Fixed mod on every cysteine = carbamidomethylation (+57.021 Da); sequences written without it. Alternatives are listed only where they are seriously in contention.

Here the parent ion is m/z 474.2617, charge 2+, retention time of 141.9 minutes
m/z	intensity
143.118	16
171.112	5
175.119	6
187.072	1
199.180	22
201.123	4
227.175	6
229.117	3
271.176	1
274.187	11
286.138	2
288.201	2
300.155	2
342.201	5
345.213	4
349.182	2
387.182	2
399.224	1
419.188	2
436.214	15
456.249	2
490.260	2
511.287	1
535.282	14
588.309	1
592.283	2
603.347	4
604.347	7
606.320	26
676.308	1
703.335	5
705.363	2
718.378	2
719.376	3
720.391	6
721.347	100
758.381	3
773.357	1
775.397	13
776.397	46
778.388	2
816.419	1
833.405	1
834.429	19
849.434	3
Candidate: LLDAVSSSR
Posterior probability: 99%
Also possible: none
Modifications: none
Precursor mass error: +0.5 ppm
Backbone bonds with an ion: 7 of 8
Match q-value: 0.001
Measured neutral mass: 946.509 Da
Stretches of unproven order: none
Fragment matches: internal AV-28 143.118; internal AV 171.112; y1 175.119; internal DA 187.072; a2 199.180; internal LD-28 201.123; b2 227.175; internal LD 229.117; internal DAV 286.138; internal LDA 300.155; b3 342.201; y3 349.182; internal LDAV 399.224; y4-17 419.188; y4 436.214; y5 535.282; y6-18 588.309; y6 606.320; y7-18 703.335; y7 721.347; y8-18 816.419; y8 834.429

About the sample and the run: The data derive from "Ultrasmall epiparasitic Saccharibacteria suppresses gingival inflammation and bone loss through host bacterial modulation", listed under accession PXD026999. The sample was obtained from Schaalia odontolytica. Cells grown 24 h in BHI; SDS boiling, freeze-thaw and washes to purify cell walls; mutanolysin release of cell wall proteins; FASP trypsin digestion; C18 cleanup; nanoLC-MS/MS on Orbitrap Fusion. Sample details: material: cell wall; medium: brain heart infusion (BHI) broth; time: 24 h growth; extract: mutanolysin-released cell wall proteins. Enzyme used for proteolysis: trypsin. Acquisition instrument: Orbitrap Fusion.